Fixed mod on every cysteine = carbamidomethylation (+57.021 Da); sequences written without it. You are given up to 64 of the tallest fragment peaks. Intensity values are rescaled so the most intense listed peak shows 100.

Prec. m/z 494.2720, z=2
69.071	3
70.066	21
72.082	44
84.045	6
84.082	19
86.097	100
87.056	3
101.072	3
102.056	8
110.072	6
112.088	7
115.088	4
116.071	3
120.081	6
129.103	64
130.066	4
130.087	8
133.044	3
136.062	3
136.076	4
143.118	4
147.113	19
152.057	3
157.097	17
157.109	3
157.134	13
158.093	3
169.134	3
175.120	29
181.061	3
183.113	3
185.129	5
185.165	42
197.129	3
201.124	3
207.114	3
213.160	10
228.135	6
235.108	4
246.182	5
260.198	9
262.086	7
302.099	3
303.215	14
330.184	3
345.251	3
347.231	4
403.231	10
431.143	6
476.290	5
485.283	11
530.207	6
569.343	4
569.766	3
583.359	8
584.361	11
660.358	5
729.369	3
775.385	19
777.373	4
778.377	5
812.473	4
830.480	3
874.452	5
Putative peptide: IVDGEEVVK [99%]
Modified residues: none
Chemical formula: C43H74N10O16
Theoretical neutral mass: 986.5284 Da
Bonds covered: 6 of 8
Protein's organism: Homo sapiens
Precursor neutral mass: 986.529 Da
Order not shown by the fragments: G4-E6
Assigned peaks:
* 147.113 = y1
* 246.182 = y2
* 345.251 = y3
* 660.358 = y6
* 775.385 = y7
* 874.452 = y8
* 213.160 = b2
* 129.103 = y1-H2O
* 130.087 = y1-NH3
* 185.165 = a2
* 302.099 = DGE internal
* 431.143 = DGEE internal
* 72.082 = imm. V
* 84.045 = imm. E-H2O
* 84.082 = imm. K-NH3
* 86.097 = imm. L/I
* 102.056 = imm. E

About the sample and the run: Sample species: Homo sapiens. Digestion protease: trypsin. MS/MS fragmentation: HCD.